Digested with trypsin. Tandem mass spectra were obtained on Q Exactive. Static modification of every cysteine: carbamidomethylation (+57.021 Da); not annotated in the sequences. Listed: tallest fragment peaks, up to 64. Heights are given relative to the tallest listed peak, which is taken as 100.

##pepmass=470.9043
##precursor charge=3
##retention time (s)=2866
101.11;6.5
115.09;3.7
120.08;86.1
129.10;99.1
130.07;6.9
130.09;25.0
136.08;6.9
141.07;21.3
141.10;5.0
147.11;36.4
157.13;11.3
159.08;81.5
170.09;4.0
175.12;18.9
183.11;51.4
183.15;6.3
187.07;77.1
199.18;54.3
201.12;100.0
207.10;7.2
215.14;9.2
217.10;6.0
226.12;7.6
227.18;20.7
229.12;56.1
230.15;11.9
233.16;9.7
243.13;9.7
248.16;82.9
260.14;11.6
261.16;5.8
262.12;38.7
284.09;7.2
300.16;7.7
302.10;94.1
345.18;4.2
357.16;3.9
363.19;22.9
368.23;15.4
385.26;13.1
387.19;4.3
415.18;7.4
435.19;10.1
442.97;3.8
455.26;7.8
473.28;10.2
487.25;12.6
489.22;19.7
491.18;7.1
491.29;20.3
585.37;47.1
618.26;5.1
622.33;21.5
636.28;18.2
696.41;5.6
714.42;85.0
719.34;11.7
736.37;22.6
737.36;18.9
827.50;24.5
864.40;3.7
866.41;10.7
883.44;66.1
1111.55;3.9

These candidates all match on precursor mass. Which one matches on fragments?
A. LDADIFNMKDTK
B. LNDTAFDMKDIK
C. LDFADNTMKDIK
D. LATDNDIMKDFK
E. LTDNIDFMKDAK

Best fit: A

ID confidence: high, 99%
Peak assignments: 101.11 [immonium K]; 120.08 [immonium F]; 129.10 [y1-H2O]; 130.09 [y1-NH3]; 147.11 [y1]; 201.12 [a2]; 229.12 [b2]; 230.15 [y2-H2O]; 248.16 [y2]; 300.16 [b3]; 302.10 [DAD internal]; 345.18 [y3-H2O]; 363.19 [y3]; 387.19 [a4]; 415.18 [b4]; 473.28 [y4-H2O]; 489.22 [NMKD internal]; 491.29 [y4]; 622.33 [y5]; 719.34 [y6-NH3]; 736.37 [y6]; 866.41 [y7-NH3]; 883.44 [y7]; 1111.55 [y9]
Likely co-fragmented peptide: ILEISPIR/2 at m/z 470.80, with 175.12 [y1]; 227.18 [b2]; 385.26 [y3]; 585.37 [y5]; 714.42 [y6]; 827.50 [y7]